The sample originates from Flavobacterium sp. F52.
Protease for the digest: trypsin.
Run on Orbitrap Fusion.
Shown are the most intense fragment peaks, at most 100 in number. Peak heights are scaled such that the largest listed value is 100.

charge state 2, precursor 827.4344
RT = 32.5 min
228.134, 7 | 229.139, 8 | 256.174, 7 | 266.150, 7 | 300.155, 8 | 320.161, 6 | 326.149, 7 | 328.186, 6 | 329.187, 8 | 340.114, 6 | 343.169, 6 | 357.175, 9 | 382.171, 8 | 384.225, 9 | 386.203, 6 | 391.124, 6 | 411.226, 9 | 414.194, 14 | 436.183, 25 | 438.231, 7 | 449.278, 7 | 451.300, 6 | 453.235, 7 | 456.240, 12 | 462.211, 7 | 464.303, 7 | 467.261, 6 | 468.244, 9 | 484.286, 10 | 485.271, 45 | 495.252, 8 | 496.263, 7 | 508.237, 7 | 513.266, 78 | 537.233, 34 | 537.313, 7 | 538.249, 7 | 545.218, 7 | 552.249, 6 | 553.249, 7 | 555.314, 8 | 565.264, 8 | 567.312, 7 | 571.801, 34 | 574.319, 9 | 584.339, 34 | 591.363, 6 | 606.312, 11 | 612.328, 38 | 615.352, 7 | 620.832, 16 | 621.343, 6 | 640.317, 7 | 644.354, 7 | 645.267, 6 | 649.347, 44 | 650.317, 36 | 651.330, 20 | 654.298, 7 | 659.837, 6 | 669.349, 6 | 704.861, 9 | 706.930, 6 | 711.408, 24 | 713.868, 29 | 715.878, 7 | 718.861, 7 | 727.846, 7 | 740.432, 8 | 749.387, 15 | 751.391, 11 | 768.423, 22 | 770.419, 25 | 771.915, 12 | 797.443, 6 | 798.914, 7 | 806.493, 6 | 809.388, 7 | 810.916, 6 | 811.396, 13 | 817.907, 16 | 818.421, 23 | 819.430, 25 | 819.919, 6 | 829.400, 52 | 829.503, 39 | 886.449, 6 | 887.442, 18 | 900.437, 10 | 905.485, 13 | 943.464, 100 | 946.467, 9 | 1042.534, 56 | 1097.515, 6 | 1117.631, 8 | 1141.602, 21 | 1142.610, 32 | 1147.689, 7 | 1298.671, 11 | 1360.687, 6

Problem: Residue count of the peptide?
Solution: Residues: 16.

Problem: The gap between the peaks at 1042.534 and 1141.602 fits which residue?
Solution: The match is valine (V): gap 99.068, residue mass 99.068.

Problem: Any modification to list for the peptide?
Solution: Yes, the peptide has carbamidomethylation on C14.

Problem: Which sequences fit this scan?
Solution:
  GGLEGVVVGHVLTC[+57.0215]EK - 0.99

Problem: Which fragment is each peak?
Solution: 228.134 = b3; 300.155 = int(GLE); 357.175 = b4; 386.203 = a5; 391.124 = int(TC[+57.0215]E); 414.194 = b5; 436.183 = y3; 485.271 = a6; 495.252 = b6-H2O; 513.266 = b6; 537.233 = y4; 584.339 = a7; 612.328 = b7; 620.832 = y11^2; 649.347 = y12^2; 650.317 = y5; 704.861 = y13-H2O^2; 711.408 = b8; 713.868 = y13^2; 740.432 = a9; 749.387 = y6; 768.423 = b9; 770.419 = y14^2; 798.914 = y15^2; 818.421 = precursor-H2O^2; 886.449 = y7; 905.485 = b10; 943.464 = y8; 1042.534 = y9; 1117.631 = b12; 1141.602 = y10; 1360.687 = b14-H2O

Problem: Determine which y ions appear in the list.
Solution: y3, y4, y5, y6, y7, y8, y9, y10, y11, y12, y13, y14 and y15.

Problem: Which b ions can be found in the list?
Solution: b3, b4, b5, b6, b7, b8, b9, b10 and b12.